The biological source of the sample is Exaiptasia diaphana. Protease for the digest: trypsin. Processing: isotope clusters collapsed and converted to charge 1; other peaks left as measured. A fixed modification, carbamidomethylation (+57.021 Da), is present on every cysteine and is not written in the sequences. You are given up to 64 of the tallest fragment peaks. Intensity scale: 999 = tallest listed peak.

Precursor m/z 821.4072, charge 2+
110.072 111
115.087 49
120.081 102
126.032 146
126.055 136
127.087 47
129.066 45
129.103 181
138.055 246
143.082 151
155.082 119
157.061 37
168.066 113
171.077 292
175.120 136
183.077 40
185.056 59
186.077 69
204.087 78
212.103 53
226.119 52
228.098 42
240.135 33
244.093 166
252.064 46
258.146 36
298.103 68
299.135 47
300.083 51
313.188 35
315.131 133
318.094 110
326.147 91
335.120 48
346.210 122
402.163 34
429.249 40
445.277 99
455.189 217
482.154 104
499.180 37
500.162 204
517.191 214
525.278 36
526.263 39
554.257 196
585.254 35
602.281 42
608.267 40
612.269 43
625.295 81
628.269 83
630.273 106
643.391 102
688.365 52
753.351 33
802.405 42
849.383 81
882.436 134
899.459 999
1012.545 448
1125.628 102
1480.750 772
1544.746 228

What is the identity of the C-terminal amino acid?
The residue is lysine (K).

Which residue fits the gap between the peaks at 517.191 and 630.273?
A residue mass of 113.084, that of leucine or isoleucine (L/I), matches the observed gap of 113.082.

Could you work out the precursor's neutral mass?
Mass (neutral) 1640.800 Da, computed as (m/z − 1.00728) × 2.

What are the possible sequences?
N[Deamidated]SDQAILPNNEVAQK
Assignment confidence: 0.98

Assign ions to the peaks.
- 899.459: y8
- 1012.545: y9
- 455.189: int. PNNE
- 517.191: b5
- 500.162: b5-NH3
- 554.257: int. PNNEV
- 129.103: y1-H2O
- 882.436: y8-NH3
- 315.131: int. DQA
- 346.210: y3
- 318.094: b3
- 630.273: b6
- 1125.628: y10
- 445.277: y4
- 326.147: int. PNN
- 625.295: int. PNNEVA
- 185.056: b2-H2O
- 688.365: y6
- 300.083: b3-H2O
- 612.269: b6-H2O
- 802.405: y7
- 602.281: a6
- 499.180: b5-H2O
- 258.146: y2-NH3
- 313.188: int. QAI
- 402.163: int. SDQA

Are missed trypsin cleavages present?
Count: 0.